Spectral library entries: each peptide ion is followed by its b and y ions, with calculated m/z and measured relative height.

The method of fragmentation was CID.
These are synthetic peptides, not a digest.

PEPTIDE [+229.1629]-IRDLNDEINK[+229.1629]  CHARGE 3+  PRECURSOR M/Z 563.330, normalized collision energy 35
250.181 ... 1 b2^2
307.695 ... 15 b3^2
343.254 ... 1 b1
376.276 ... 5 y1
421.258 ... 4 b5^2
478.772 ... 100 b6^2
490.319 ... 20 y2
543.293 ... 21 b7^2
599.835 ... 9 b8^2
603.403 ... 11 y3
614.382 ... 1 b3
673.367 ... 1 y9^2
732.445 ... 32 y4
847.472 ... 2 y5
956.536 ... 2 b6
1074.599 ... 3 y7
1085.579 ... 2 b7

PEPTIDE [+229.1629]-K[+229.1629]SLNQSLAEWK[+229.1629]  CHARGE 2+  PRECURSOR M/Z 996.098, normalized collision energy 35
376.276 ... 37 y1
515.326 ... 4 b5^2
545.808 ... 1 y7^2
558.843 ... 10 b6^2
562.355 ... 100 y2
587.428 ... 48 b1
615.385 ... 12 b7^2
650.903 ... 18 b8^2
674.460 ... 18 b2
691.398 ... 40 y3
715.424 ... 30 b9^2
762.435 ... 46 y4
787.544 ... 21 b3
808.464 ... 7 b10^2
875.519 ... 24 y5
901.587 ... 38 b4
962.551 ... 35 y6
1029.646 ... 31 b5
1090.609 ... 16 y7
1116.678 ... 26 b6
1204.652 ... 29 y8
1229.762 ... 39 b7
1300.799 ... 50 b8
1317.736 ... 14 y9
1404.768 ... 53 y10
1429.842 ... 98 b9
1615.921 ... 27 b10

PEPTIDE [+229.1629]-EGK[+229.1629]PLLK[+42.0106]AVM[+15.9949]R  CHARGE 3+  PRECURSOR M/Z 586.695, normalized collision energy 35
175.119 ... 11 y1
246.634 ... 2 y4^2
322.154 ... 1 y2
331.686 ... 7 y5^2
359.213 ... 22 b1
387.250 ... 84 b3^2
388.228 ... 6 y6^2
416.234 ... 9 b2
421.223 ... 2 y3
435.776 ... 5 b4^2
444.770 ... 6 y7^2
492.260 ... 56 y4
493.297 ... 22 y8^2
548.860 ... 47 b6^2
633.913 ... 72 b7^2
662.365 ... 13 y5
669.431 ... 100 b8^2
671.926 ... 5 y9^2
700.436 ... 30 y10^2
718.966 ... 99 b9^2
773.492 ... 11 b3
775.449 ... 12 y6
792.483 ... 69 b10^2
888.534 ... 3 y7
985.586 ... 18 y8
1096.713 ... 1 b6
1337.856 ... 1 b8

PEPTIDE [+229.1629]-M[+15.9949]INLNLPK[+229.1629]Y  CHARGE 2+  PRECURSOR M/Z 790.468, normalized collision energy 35
636.392 ... 100 y3
699.931 ... 20 b8^2
749.476 ... 60 y4
863.519 ... 20 y5
944.544 ... 40 b6
1090.646 ... 20 y7

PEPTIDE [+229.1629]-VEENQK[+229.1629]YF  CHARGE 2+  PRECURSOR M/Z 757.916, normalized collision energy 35
329.150 ... 20 y2
458.281 ... 24 b2
464.758 ... 4 y5^2
529.279 ... 2 y6^2
587.324 ... 28 b3
593.801 ... 80 y7^2
675.377 ... 100 b7^2
686.407 ... 22 y3
701.367 ... 16 b4
814.466 ... 11 y4
829.425 ... 13 b5
928.509 ... 27 y5
1057.552 ... 26 y6
1186.594 ... 36 y7

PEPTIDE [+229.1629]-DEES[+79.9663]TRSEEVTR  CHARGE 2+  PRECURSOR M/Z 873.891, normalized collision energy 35
276.167 ... 3 y2
345.197 ... 100 b1
375.235 ... 20 y3
438.730 ... 9 y7^2
474.240 ... 24 b2
489.254 ... 5 y8^2
504.278 ... 40 y4
514.218 ... 13 b6^2
557.734 ... 4 b7^2
572.753 ... 18 y9^2
603.282 ... 71 b3
622.256 ... 8 b8^2
633.320 ... 12 y5
637.275 ... 2 y10^2
686.777 ... 30 b9^2
701.796 ... 25 y11^2
720.352 ... 37 y6
736.311 ... 4 b10^2
770.281 ... 29 b4
786.835 ... 28 b11^2
977.501 ... 18 y8
1027.429 ... 11 b6
1114.462 ... 2 b7
1144.499 ... 47 y9
1243.504 ... 5 b8
1273.542 ... 7 y10
1372.547 ... 11 b9
1402.585 ... 24 y11
1471.615 ... 6 b10

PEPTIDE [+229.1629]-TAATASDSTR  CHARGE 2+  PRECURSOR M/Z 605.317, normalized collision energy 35
175.119 ... 4 y1
276.167 ... 3 y2
331.218 ... 10 b1
363.199 ... 81 y3
369.175 ... 1 y7^2
402.255 ... 10 b2
404.693 ... 1 y8^2
473.292 ... 14 b3
478.226 ... 3 y4
565.258 ... 5 y5
574.340 ... 22 b4
636.295 ... 7 y6
645.377 ... 11 b5
732.409 ... 9 b6
737.342 ... 8 y7
808.380 ... 12 y8
847.436 ... 100 b7
879.417 ... 23 y9
934.468 ... 9 b8
1035.516 ... 10 b9

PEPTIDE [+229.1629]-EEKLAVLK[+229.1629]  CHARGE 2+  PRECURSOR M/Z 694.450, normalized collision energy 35
359.213 ... 11 b1
376.276 ... 100 y1
400.739 ... 4 b5^2
488.255 ... 1 b2
489.360 ... 13 y2
506.816 ... 11 b7^2
515.347 ... 13 y7^2
588.428 ... 36 y3
616.350 ... 15 b3
659.465 ... 3 y4
772.549 ... 4 y5
800.472 ... 41 b5
899.540 ... 14 b6
900.644 ... 1 y6
1012.624 ... 77 b7
1029.687 ... 19 y7